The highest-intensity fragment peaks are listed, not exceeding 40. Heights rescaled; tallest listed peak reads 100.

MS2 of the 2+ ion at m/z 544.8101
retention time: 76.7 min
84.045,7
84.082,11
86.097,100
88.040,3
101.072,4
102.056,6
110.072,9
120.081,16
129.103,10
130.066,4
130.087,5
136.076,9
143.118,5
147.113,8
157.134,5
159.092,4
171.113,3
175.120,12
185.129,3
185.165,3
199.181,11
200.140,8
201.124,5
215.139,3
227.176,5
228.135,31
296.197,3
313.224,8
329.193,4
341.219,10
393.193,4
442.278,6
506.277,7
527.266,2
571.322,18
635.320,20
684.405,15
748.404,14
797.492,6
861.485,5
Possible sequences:
* GGILIELAM(+15.99)R (0.99)
Modifications: oxidation on M9 | Chemical formula: C47H85N13O14S | Precursor error: -0.3 ppm | Matched intensity: 76% | Cleavages seen: 6 of 9 | From protein: Golgi phosphoprotein 3-like (GOLPH3L, Q9H4A5) | Protein positions: 77-86 | Organism: Homo sapiens | Neutral mass: 1087.606 Da | Stretches of unproven order: G1-I3, A8-M9
Fragment ions: 84.045 [E-18 immonium] | 86.097 [L/I immonium] | 102.056 [E immonium] | 143.118 [GI-28 internal] | 157.134 [LA-28 internal] | 171.113 [GI internal] | 175.120 [y1] | 185.129 [LA internal] | 199.181 [IL-28 internal] | 200.140 [a3] | 227.176 [IL internal] | 228.135 [b3] | 313.224 [a4] | 329.193 [y3-64] | 341.219 [b4] | 393.193 [y3] | 442.278 [y4-64] | 506.277 [y4] | 571.322 [y5-64] | 635.320 [y5] | 684.405 [y6-64] | 748.404 [y6] | 797.492 [y7-64] | 861.485 [y7]

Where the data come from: The sample is from Homo sapiens. The sample: time: 7 h; method: label-free. The peptides result from digestion with trypsin. Ions fragmented via HCD.